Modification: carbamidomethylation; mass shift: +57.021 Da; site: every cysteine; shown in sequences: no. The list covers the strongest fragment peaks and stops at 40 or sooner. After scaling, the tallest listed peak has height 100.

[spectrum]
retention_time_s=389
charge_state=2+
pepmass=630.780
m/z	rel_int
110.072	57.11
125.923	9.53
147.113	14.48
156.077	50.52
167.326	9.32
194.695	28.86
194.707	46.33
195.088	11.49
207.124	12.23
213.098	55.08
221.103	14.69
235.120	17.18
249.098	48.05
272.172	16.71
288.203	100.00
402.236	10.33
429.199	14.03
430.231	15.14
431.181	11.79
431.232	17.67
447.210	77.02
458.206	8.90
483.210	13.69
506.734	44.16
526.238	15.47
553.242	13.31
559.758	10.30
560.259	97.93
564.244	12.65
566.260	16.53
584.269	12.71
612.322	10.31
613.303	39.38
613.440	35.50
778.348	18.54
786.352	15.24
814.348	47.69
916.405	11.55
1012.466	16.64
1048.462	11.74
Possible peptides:
* [Gln->pyro-Glu]-QHPHGHHPHGH (0.99)
Formula: C55H69N23O13 | Intensity explained: 53% | Bonds covered: 7 of 10 | From protein: Histidine-rich glycoprotein (HRG, P04196) | Position in protein: 379-389 | Species: Homo sapiens | Neutral mass: 1259.545 Da | Order not shown by the fragments: Q1-H2, G5-H6, P8-H9
Interpreted peaks:
110.072: imm. H
156.077: y1
195.088: y2-H2O
207.124: int. HP-CO
213.098: y2
221.103: a2
235.120: int. HP
249.098: b2
429.199: y4-H2O
447.210: y4
458.206: y8 2+
483.210: b4
506.734: y9 2+
553.242: b10 2+
566.260: int. PHGHH
584.269: y5
778.348: y7
786.352: a7
814.348: b7
1012.466: y9
1048.462: b9

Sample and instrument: Source organism: Homo sapiens. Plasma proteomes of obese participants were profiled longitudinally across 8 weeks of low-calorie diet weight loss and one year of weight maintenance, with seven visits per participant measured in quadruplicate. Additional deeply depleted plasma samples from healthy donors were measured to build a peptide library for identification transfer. Sample details: material: blood plasma. Fragmentation used: HCD.